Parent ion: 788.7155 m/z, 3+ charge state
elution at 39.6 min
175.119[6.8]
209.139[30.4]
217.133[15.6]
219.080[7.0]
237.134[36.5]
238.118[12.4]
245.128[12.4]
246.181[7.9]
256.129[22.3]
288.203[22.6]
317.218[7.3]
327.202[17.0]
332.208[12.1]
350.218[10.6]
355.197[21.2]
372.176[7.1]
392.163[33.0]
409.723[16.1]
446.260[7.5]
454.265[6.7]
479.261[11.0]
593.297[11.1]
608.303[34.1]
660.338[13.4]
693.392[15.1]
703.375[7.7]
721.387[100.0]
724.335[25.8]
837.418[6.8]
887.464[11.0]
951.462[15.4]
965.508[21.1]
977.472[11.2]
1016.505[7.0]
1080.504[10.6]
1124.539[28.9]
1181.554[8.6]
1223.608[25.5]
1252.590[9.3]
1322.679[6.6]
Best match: HVLEELPFM[Oxidation]ATENIMM[Oxidation]EAVK
Match confidence: probable, 95%
Mods: oxidation on M9 and oxidation on M16
Elemental formula: C103H166N24O33S3
Calculated monoisotopic mass: 2363.1211 Da
Intensity explained: 74%
Backbone bonds with an ion: 17 of 19
Protein match: Adenylosuccinate lyase (Cthe_0741, A3DDE7)
Protein positions: 364-383
Species: Acetivibrio thermocellus
Observed mass: 2363.125 Da
Ion assignments: {"b(6)": 721.387, "b(2)": 237.134, "b(5)": 608.303, "PFM[Oxidation] internal": 392.163, "a(2)": 209.139, "y(6)": 724.335, "b(8)": 965.508, "b(7)++": 409.723, "PF-CO internal": 217.133, "y(8)": 951.462, "a(6)": 693.392, "y(6)-CH4SO": 660.338, "PF internal": 245.128, "b(3)-H2O": 332.208, "y(5)": 593.297, "b(4)": 479.261, "y(8)-CH4SO": 887.464, "b(3)": 350.218, "y(9)": 1080.504, "y(11)": 1252.590, "y(10)": 1181.554, "y(2)": 246.181, "b(6)-H2O": 703.375, "y(4)": 446.260, "y(3)": 317.218, "LEE internal": 372.176, "M[Oxidation]A internal": 219.080, "y(9)-CH4SO": 1016.505, "y(7)": 837.418}

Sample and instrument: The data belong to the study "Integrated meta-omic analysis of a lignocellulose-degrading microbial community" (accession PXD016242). Sample details: organism: SEM1b microbial consortium (Ruminiclostridium thermocellum, Coprothermobacter proteolyticus, Methanothermobacter thermautotrophicus and others); material: cells from culture; medium: spruce cellulose medium; time: 18 h. Protease: trypsin. The mass spectrometer used was Q Exactive, with HCD as the fragmentation method.